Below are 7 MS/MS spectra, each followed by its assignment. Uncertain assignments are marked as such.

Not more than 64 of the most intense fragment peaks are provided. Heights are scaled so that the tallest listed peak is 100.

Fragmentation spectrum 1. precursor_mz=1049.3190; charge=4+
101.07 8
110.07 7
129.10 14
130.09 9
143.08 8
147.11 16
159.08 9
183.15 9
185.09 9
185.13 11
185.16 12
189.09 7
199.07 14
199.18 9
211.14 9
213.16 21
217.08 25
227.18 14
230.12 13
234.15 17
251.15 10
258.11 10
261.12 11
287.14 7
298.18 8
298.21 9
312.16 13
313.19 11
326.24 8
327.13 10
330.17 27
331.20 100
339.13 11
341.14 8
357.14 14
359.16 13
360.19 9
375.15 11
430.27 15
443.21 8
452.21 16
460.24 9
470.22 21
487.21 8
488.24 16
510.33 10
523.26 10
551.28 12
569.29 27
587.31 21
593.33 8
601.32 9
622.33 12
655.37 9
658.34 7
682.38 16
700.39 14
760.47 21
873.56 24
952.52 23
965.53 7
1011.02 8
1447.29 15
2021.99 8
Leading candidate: GTSELVILAADTQPLSIVLHIPLLC[+57.0215]EDKNVPYVYVPSK selected as M+2
Match confidence: moderate, 80%
Other candidates: GTSELVILAADTQ[+0.9840]PLSIVLHIPLLC[+57.0215]EDKNVPYVYVPSK selected as M+1 - very low, 10%
Peak labels for the first candidate:
101.07 8 immonium Q
110.07 7 immonium H
129.10 14 y1-H2O
130.09 9 y1-NH3
143.08 8 internal AA
147.11 16 y1
159.08 9 b2
183.15 9 internal PL-CO
185.09 9 internal PS
185.13 11 internal LA
185.16 12 internal LV-CO
189.09 7 internal TS
199.07 14 internal SE-H2O
199.18 9 internal IL-CO
211.14 9 internal PL
213.16 21 internal LV
217.08 25 internal SE
227.18 14 internal IL
230.12 13 internal TQ
234.15 17 y2
251.15 10 internal LH
258.11 10 internal AAD
261.12 11 internal PY
287.14 7 ?
298.18 8 internal PLS
298.21 9 internal ILA
312.16 13 internal SEL-H2O
313.19 11 y3-H2O
326.24 8 internal LVI
327.13 10 ?
330.17 27 internal SEL
331.20 100 y3
339.13 11 ?
341.14 8 ?
357.14 14 b4-H2O
359.16 13 internal AADT
360.19 9 internal VPY
375.15 11 b4
430.27 15 y4
443.21 8 ?
452.21 16 ?
460.24 9 a5
470.22 21 b5-H2O
487.21 8 internal EDKN
488.24 16 b5
510.33 10 internal PLSIV
523.26 10 internal PYVY
551.28 12 ?
569.29 27 b6-H2O
587.31 21 b6
593.33 8 y5
601.32 9 ?
622.33 12 internal PYVYV
655.37 9 ?
658.34 7 ?
682.38 16 b7-H2O
700.39 14 b7
760.47 21 ?
873.56 24 ?
952.52 23 y8
965.53 7 ?
1011.02 8 y17++
1447.29 15 y25++
2021.99 8 ?

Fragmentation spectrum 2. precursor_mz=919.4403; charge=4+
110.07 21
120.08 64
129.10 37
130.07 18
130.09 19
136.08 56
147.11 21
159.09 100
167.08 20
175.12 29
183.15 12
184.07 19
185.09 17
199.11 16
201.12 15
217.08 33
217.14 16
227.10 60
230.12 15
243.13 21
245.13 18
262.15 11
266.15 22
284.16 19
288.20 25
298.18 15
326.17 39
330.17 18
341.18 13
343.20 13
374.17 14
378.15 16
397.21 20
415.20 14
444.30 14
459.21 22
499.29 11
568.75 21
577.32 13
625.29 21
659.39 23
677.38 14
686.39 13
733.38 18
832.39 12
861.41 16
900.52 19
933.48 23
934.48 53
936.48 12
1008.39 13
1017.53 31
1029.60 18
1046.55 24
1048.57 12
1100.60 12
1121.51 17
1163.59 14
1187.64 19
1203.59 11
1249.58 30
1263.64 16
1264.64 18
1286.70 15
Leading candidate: KGYGHVNYGC[+57.0215]IPSVMYTFPEVAWVGQSEQELK selected as M+1
Match confidence: low, 60%
Peak labels:
110.07 21 immonium H
120.08 64 immonium F
129.10 37 y1-H2O
130.07 18 ?
130.09 19 y1-NH3
136.08 56 immonium Y
147.11 21 y1
159.09 100 immonium W
167.08 20 ?
175.12 29 ?
183.15 12 ?
184.07 19 ?
185.09 17 ?
199.11 16 ?
201.12 15 ?
217.08 33 ?
217.14 16 ?
227.10 60 ?
230.12 15 ?
243.13 21 ?
245.13 18 ?
262.15 11 ?
266.15 22 internal PSV-H2O
284.16 19 internal PSV
288.20 25 ?
298.18 15 internal IPS
326.17 39 internal PEV
330.17 18 ?
341.18 13 ?
343.20 13 ?
374.17 14 internal FPE
378.15 16 ?
397.21 20 internal PEVA
415.20 14 internal PSVM
444.30 14 ?
459.21 22 ?
499.29 11 y4-H2O
568.75 21 b10++
577.32 13 ?
625.29 21 b11++
659.39 23 ?
677.38 14 ?
686.39 13 ?
733.38 18 y6
832.39 12 b15++
861.41 16 ?
900.52 19 ?
933.48 23 ?
934.48 53 ?
936.48 12 ?
1008.39 13 ?
1017.53 31 y9
1029.60 18 ?
1046.55 24 ?
1048.57 12 ?
1100.60 12 ?
1121.51 17 ?
1163.59 14 ?
1187.64 19 ?
1203.59 11 y10
1249.58 30 b11
1263.64 16 ?
1264.64 18 ?
1286.70 15 ?

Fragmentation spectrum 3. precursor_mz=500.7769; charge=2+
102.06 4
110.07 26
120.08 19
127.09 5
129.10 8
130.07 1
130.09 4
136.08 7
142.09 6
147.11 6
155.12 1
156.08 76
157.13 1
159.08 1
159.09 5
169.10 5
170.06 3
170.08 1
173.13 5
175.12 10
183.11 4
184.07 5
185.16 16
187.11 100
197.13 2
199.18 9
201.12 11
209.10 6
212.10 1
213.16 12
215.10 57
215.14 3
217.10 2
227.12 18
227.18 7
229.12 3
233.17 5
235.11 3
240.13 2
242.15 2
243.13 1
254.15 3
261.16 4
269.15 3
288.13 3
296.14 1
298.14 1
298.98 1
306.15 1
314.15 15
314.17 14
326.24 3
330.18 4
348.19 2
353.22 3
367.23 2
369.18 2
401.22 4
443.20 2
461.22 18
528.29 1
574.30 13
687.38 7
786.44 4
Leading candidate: DVVLLFSAH
Match confidence: very high, 99%
Explained intensity: 78% | Order not fixed by the main ion series: D1-V2
Peak labels:
102.06 4 ?
110.07 26 immonium H
120.08 19 immonium F
127.09 5 ?
129.10 8 ?
130.07 1 ?
130.09 4 ?
136.08 7 ?
142.09 6 ?
147.11 6 ?
155.12 1 ?
156.08 76 y1
157.13 1 ?
159.08 1 internal SA
159.09 5 ?
169.10 5 ?
170.06 3 ?
170.08 1 ?
173.13 5 ?
175.12 10 ?
183.11 4 ?
184.07 5 ?
185.16 16 internal VL-CO
187.11 100 a2
197.13 2 ?
199.18 9 internal LL-CO
201.12 11 ?
209.10 6 y2-H2O
212.10 1 ?
213.16 12 internal VL
215.10 57 b2
215.14 3 ?
217.10 2 internal FS-H2O
227.12 18 y2
227.18 7 internal LL
229.12 3 ?
233.17 5 internal LF-CO
235.11 3 internal FS
240.13 2 ?
242.15 2 ?
243.13 1 ?
254.15 3 ?
261.16 4 internal LF
269.15 3 ?
288.13 3 internal FSA-H2O
296.14 1 y3-H2O
298.14 1 ?
298.98 1 ?
306.15 1 internal FSA
314.15 15 y3
314.17 14 b3
326.24 3 internal VLL
330.18 4 internal LFS-H2O
348.19 2 internal LFS
353.22 3 ?
367.23 2 ?
369.18 2 ?
401.22 4 ?
443.20 2 y4-H2O
461.22 18 y4
528.29 1 ?
574.30 13 y5
687.38 7 y6
786.44 4 y7

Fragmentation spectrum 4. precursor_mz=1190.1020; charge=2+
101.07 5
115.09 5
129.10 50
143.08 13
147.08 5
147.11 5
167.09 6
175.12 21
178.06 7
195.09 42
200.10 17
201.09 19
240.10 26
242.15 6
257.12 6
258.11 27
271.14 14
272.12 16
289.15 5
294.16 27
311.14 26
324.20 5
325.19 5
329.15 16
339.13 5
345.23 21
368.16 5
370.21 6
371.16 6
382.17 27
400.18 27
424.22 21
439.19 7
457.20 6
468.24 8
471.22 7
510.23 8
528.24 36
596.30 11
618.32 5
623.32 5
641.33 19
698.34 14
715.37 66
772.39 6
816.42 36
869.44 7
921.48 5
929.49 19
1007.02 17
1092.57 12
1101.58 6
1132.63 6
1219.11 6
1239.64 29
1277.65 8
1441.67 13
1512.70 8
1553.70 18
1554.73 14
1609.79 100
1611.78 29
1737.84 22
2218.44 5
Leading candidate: AAEQAGIKPASDFYITPGSEGIR selected as M+1
Match confidence: very high, 99%
Explained intensity: 60% | Order not fixed by the main ion series: P9-D12, Y14-I15, G18-E20, G21-I22
Peak labels:
101.07 5 immonium Q
115.09 5 a2
129.10 50 ?
143.08 13 b2
147.08 5 ?
147.11 5 ?
167.09 6 ?
175.12 21 y1
178.06 7 ?
195.09 42 ?
200.10 17 internal QA
201.09 19 internal AE
240.10 26 internal EQ-H2O
242.15 6 internal AGI
257.12 6 internal QAG
258.11 27 internal EQ
271.14 14 ?
272.12 16 b3
289.15 5 ?
294.16 27 ?
311.14 26 internal AEQ-H2O
324.20 5 ?
325.19 5 ?
329.15 16 internal AEQ
339.13 5 ?
345.23 21 y3
368.16 5 ?
370.21 6 internal QAGI
371.16 6 internal PASD
382.17 27 b4-H2O
400.18 27 b4
424.22 21 ?
439.19 7 ?
457.20 6 ?
468.24 8 ?
471.22 7 b5
510.23 8 b6-H2O
528.24 36 b6
596.30 11 ?
618.32 5 y6
623.32 5 b7-H2O
641.33 19 b7
698.34 14 y7-NH3
715.37 66 y7
772.39 6 ?
816.42 36 y8
869.44 7 y16++
921.48 5 ?
929.49 19 ?
1007.02 17 ?
1092.57 12 y10
1101.58 6 ?
1132.63 6 ?
1219.11 6 ?
1239.64 29 y11
1277.65 8 ?
1441.67 13 ?
1512.70 8 ?
1553.70 18 ?
1554.73 14 ?
1609.79 100 y15
1611.78 29 ?
1737.84 22 ?
2218.44 5 ?

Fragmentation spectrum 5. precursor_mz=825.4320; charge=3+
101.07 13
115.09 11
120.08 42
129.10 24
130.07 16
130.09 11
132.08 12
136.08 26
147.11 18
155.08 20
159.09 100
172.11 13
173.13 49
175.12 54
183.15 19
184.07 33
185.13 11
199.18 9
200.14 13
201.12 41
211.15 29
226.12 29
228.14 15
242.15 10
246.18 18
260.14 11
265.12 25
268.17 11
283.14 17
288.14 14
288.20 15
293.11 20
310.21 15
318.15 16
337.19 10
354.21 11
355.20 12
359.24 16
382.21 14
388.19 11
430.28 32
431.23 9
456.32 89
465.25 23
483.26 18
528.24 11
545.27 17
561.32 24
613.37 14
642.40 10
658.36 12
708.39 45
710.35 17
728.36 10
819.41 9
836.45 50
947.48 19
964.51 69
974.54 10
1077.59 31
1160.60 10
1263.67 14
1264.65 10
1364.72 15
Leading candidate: AGSPGISSAPQGVTWLQQFMAAIR selected as M+1
Match confidence: high, 95%
Explained intensity: 60% | Order not fixed by the main ion series: A1-I6, S7-A9, P10-V13
Peak labels:
101.07 13 a2
115.09 11 ?
120.08 42 immonium F
129.10 24 ?
130.07 16 ?
130.09 11 ?
132.08 12 ?
136.08 26 ?
147.11 18 ?
155.08 20 internal PG
159.09 100 immonium W
172.11 13 ?
173.13 49 internal IS-CO
175.12 54 y1
183.15 19 ?
184.07 33 ?
185.13 11 internal AI
199.18 9 ?
200.14 13 ?
201.12 41 internal IS
211.15 29 ?
226.12 29 internal PQ
228.14 15 ?
242.15 10 internal LQ
246.18 18 ?
260.14 11 internal TW-CO
265.12 25 ?
268.17 11 internal PGI
283.14 17 internal PQG
288.14 14 internal TW
288.20 15 y2
293.11 20 ?
310.21 15 ?
318.15 16 ?
337.19 10 ?
354.21 11 ?
355.20 12 internal SPGI
359.24 16 y3
382.21 14 internal PQGV
388.19 11 ?
430.28 32 y4
431.23 9 ?
456.32 89 ?
465.25 23 b6-H2O
483.26 18 b6
528.24 11 ?
545.27 17 ?
561.32 24 y5
613.37 14 ?
642.40 10 ?
658.36 12 ?
708.39 45 y6
710.35 17 b9-H2O
728.36 10 b9
819.41 9 prec-NH3+++
836.45 50 y7
947.48 19 y8-NH3
964.51 69 y8
974.54 10 ?
1077.59 31 y9
1160.60 10 ?
1263.67 14 y10
1264.65 10 ?
1364.72 15 y11

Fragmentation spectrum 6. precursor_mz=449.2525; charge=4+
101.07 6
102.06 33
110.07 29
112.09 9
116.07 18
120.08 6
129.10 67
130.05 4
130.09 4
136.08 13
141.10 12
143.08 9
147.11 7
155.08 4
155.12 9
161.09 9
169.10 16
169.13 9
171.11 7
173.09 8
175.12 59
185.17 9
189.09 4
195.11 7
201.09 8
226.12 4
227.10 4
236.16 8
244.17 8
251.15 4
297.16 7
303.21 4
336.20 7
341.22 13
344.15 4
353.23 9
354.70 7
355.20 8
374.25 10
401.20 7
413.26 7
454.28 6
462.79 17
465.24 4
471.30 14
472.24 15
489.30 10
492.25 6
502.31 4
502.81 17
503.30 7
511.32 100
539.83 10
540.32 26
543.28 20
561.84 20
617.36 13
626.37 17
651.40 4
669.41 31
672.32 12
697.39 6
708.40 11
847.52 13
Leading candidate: KE[+14.0157]EAAETPVRPTPAKR
Match confidence: low, 45%
Other candidates: KEE[+14.0157]AAETPVRPTPAKR - low, 45%
Peak labels for the first candidate:
101.07 6 ?
102.06 33 immonium E
110.07 29 ?
112.09 9 immonium R-NH3
116.07 18 ?
120.08 6 ?
129.10 67 ?
130.05 4 ?
130.09 4 ?
136.08 13 ?
141.10 12 internal PA-CO
143.08 9 internal AA
147.11 7 ?
155.08 4 ?
155.12 9 ?
161.09 9 ?
169.10 16 internal PA
169.13 9 ?
171.11 7 ?
173.09 8 internal EA-CO
175.12 59 y1
185.17 9 ?
189.09 4 ?
195.11 7 ?
201.09 8 internal EA
226.12 4 ?
227.10 4 ?
236.16 8 y4++
244.17 8 a2
251.15 4 ?
297.16 7 ?
303.21 4 y2
336.20 7 ?
341.22 13 y9+++
344.15 4 internal E[+14.0157]EA
353.23 9 internal PVR
354.70 7 ?
355.20 8 ?
374.25 10 y3
401.20 7 b3
413.26 7 y7++
454.28 6 y4-NH3
462.79 17 y8++
465.24 4 ?
471.30 14 y4
472.24 15 b4
489.30 10 ?
492.25 6 ?
502.31 4 y9-H2O++
502.81 17 y9-NH3++
503.30 7 ?
511.32 100 y9++
539.83 10 ?
540.32 26 ?
543.28 20 b5
561.84 20 y10++
617.36 13 y11-H2O++
626.37 17 y11++
651.40 4 y6-H2O
669.41 31 y6
672.32 12 b6
697.39 6 y13++
708.40 11 ?
847.52 13 ?

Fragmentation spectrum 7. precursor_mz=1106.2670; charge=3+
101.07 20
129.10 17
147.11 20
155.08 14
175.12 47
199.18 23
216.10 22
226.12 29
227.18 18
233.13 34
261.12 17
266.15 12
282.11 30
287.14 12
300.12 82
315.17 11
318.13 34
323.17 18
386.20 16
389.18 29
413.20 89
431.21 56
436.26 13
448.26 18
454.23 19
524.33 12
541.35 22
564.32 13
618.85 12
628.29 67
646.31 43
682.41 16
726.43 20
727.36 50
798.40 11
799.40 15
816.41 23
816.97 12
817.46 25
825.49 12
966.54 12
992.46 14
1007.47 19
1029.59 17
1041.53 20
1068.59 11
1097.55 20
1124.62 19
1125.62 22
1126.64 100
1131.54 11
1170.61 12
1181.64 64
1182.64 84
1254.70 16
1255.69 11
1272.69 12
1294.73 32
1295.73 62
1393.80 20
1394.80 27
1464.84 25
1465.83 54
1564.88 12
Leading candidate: ILSAQQMNAGRPYPVGPPAIQPGFVANPGVIR selected as M+1
Match confidence: high, 90%
Explained intensity: 20% | Order not fixed by the main ion series: S3-M7, N8-R11, P12-G16, P17-I20, G23-F24, A26-N27, P28-I31
Peak labels:
101.07 20 immonium Q
129.10 17 ?
147.11 20 ?
155.08 14 ?
175.12 47 y1
199.18 23 a2
216.10 22 ?
226.12 29 ?
227.18 18 b2
233.13 34 ?
261.12 17 ?
266.15 12 ?
282.11 30 ?
287.14 12 ?
300.12 82 ?
315.17 11 ?
318.13 34 ?
323.17 18 ?
386.20 16 ?
389.18 29 ?
413.20 89 ?
431.21 56 ?
436.26 13 ?
448.26 18 ?
454.23 19 ?
524.33 12 y5-NH3
541.35 22 y5
564.32 13 ?
618.85 12 ?
628.29 67 ?
646.31 43 ?
682.41 16 ?
726.43 20 y7
727.36 50 ?
798.40 11 ?
799.40 15 ?
816.41 23 ?
816.97 12 y16++
817.46 25 ?
825.49 12 y8
966.54 12 ?
992.46 14 ?
1007.47 19 ?
1029.59 17 y10
1041.53 20 ?
1068.59 11 ?
1097.55 20 ?
1124.62 19 ?
1125.62 22 ?
1126.64 100 y11
1131.54 11 ?
1170.61 12 b11
1181.64 64 ?
1182.64 84 ?
1254.70 16 y12
1255.69 11 ?
1272.69 12 y25++
1294.73 32 ?
1295.73 62 ?
1393.80 20 ?
1394.80 27 ?
1464.84 25 ?
1465.83 54 ?
1564.88 12 ?

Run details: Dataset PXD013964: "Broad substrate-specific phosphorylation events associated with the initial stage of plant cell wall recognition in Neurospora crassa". Origin (species): Neurospora crassa. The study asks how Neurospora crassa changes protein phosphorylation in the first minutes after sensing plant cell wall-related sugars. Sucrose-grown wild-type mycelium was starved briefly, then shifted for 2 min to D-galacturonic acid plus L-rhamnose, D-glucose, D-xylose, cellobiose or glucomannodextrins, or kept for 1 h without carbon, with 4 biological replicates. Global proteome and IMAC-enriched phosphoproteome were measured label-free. Recorded for this sample: strain: FGSC 2489; genotype: wild type; medium: Vogel's salts, pre-grown on 2% sucrose; treatment: cellobiose; dose: 0.5%; time: 2 minute. Digestion: trypsin. Mass spectrometer used: Q Exactive.